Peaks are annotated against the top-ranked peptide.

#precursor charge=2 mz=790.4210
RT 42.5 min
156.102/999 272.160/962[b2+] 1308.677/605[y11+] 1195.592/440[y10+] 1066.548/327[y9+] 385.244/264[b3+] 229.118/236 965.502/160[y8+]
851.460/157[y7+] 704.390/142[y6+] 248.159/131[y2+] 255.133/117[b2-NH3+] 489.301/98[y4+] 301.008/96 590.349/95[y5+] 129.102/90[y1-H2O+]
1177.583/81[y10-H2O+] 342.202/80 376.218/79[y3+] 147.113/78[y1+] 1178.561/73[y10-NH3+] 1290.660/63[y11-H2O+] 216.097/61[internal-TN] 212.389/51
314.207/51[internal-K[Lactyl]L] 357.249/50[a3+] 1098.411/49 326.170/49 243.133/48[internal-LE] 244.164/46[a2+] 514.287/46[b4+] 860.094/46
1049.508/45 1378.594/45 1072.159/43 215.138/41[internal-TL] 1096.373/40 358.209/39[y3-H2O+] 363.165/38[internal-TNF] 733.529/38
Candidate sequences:
1) AK[Lactyl]LETNFNTLQTK 90%
Mods: lactylation on K2 | Theoretical neutral mass: 1578.8253 Da | Precursor error: +1.3 ppm | Explained intensity: 71% | Bond coverage: 11 of 12 | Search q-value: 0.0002 | Observed mass: 1578.827 Da

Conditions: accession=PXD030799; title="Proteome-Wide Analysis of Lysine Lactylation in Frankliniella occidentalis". This sample is of Frankliniella sp. BIOUG14947-G11 origin. Survey of lysine lactylation across the proteome of the western flower thrips, a vector of plant viruses. Whole thrips proteins were digested and lactylated peptides were enriched with an anti-lactyllysine antibody; there are no experimental groups. Recorded for this sample: material: whole insect; extract: anti-lactyllysine immunoaffinity enrichment. Cleaved with trypsin. Run on Q Exactive HF, fragmented with HCD.